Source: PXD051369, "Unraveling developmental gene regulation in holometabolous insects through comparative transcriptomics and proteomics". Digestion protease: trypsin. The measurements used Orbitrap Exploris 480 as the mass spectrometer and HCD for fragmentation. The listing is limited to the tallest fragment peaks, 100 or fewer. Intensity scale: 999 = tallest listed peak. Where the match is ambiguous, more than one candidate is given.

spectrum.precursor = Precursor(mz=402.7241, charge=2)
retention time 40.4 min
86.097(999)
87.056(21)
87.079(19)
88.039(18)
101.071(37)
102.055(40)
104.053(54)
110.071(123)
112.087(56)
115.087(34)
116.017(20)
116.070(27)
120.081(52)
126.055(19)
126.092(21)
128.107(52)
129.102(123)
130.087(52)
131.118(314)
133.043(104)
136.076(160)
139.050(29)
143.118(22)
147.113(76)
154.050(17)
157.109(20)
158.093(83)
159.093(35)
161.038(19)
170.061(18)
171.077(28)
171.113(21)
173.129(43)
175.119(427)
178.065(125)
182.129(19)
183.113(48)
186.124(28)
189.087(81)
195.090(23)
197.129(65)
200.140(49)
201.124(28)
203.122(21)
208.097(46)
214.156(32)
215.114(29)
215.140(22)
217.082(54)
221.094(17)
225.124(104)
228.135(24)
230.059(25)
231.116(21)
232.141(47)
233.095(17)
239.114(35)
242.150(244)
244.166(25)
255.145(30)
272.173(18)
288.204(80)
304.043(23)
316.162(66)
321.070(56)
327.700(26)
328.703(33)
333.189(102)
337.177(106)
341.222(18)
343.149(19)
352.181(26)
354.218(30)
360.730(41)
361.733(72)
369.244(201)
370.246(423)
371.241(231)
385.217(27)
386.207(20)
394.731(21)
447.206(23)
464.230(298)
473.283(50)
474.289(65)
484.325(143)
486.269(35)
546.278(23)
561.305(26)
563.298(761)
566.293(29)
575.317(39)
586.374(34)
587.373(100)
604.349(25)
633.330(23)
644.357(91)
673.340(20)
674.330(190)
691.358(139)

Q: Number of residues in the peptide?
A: 7 amino acid residues.

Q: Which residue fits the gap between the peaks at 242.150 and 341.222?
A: Delta = 99.072; match: valine (V) (residue mass 99.068).

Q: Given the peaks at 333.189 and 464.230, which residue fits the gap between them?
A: Peak-to-peak difference 131.041; matches methionine (M), residue mass 131.040.

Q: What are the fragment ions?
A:
175.119  y_1
232.141  y_2
333.189  y_3
464.230  y_4
563.298  y_5
691.358  y_6
242.150  b_2
341.222  b_3
157.109  y_1-H2O
158.093  y_1-NH3
215.114  y_2-NH3
316.162  y_3-NH3
447.206  y_4-NH3
673.340  y_6-H2O
674.330  y_6-NH3
337.177  y_6-H2O²⁺
225.124  b_2-NH3
214.156  a_2
200.140  int QV-CO
203.122  int VM-CO
228.135  int QV
231.116  int VM
233.095  int MT
86.097  immonium L/I
101.071  immonium Q
104.053  immonium M
112.087  immonium R-NH3

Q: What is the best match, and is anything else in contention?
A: LQVMTGR
Estimated confidence: 99%